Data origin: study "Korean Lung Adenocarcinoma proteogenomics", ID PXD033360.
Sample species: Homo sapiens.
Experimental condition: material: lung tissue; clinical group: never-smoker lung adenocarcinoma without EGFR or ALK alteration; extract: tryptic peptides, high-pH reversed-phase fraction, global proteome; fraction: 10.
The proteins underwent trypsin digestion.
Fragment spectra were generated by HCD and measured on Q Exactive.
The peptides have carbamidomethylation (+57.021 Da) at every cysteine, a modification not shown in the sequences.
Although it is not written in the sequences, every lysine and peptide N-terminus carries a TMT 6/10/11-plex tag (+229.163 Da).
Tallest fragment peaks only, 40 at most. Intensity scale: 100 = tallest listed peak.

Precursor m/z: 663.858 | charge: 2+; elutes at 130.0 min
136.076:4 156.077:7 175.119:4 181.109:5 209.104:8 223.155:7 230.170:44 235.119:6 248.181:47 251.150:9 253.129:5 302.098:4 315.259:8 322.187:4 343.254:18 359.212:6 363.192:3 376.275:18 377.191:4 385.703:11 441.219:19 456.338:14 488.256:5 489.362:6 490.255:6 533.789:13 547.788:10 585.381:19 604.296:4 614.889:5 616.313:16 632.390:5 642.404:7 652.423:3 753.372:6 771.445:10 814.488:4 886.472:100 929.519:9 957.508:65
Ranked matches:
- LLEGEDAHLT (99%)
Chemical formula: C55[13C]4H96N13[15N]O20
Calculated monoisotopic mass: 1325.7030 Da
Share of listed intensity explained: 62%
Bonds covered: 8 of 9
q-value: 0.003
Organism: Homo sapiens
Precursor neutral mass: 1325.701 Da
Peptide ends: one end was not made by the enzyme
Order not shown by the fragments: L9-T10
Peak labels: 181.109 = internal-AH-CO, 209.104 = internal-AH, 223.155 = internal-HL-CO, 230.170 = cleaved tag, 251.150 = internal-HL, 302.098 = internal-GED, 315.259 = a1, 322.187 = internal-AHL, 343.254 = b1, 456.338 = b2, 547.788 = b8 2+, 585.381 = b3, 642.404 = b4, 771.445 = b5, 886.472 = b6, 929.519 = a7, 957.508 = b7